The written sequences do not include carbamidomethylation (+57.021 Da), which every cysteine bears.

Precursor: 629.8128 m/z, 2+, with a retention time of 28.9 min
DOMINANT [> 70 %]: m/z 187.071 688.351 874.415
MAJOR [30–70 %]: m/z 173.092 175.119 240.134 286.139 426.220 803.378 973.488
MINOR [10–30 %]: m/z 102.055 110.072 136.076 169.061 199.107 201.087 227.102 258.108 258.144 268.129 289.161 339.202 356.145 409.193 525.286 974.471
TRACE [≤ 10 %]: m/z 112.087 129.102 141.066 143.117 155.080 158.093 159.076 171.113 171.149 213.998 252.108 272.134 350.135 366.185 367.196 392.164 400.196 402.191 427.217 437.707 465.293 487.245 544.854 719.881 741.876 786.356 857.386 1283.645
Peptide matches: {"EGVVADYVHNR": 0.99}
Mods: none | Monoisotopic mass: 1257.6102 Da | Precursor error: +0.7 ppm | Order not shown by the fragments: E1-G2
Assigned peaks:
- y7, 874.42
- y5, 688.35
- b2, 187.07
- y1, 175.12
- b3, 286.14
- y6, 803.38
- y8, 973.49
- y3, 426.22
- b2-H2O, 169.06
- y4, 525.29
- a1, 102.06
- Imm-H, 110.07
- a3, 258.14
- y3-NH3, 409.19
- y2, 289.16
- b3-H2O, 268.13
- Imm-Y, 136.08
- b4-H2O, 367.20
- internal VA, 171.11
- y7-NH3, 857.39
- y6-NH3, 786.36
- internal VA-CO, 143.12
- a2, 159.08
- internal YVH, 400.20
- y2-NH3, 272.13
- y7^2, 437.71
- internal HN, 252.11
- y6^2, 402.19
- y8^2, 487.25
- internal ADY, 350.14
- y1-NH3, 158.09
- Imm-R-NH3, 112.09

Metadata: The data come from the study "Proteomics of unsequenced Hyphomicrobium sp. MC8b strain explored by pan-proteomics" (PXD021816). Taxon: Hyphomicrobium sp. MC8b. Experimental condition: strain: MC8b; material: cells; medium: mineral minimal medium; time: exponential phase; genome: PRJEB40967. Protease used: trypsin. The mass spectrometer was Q Exactive HF.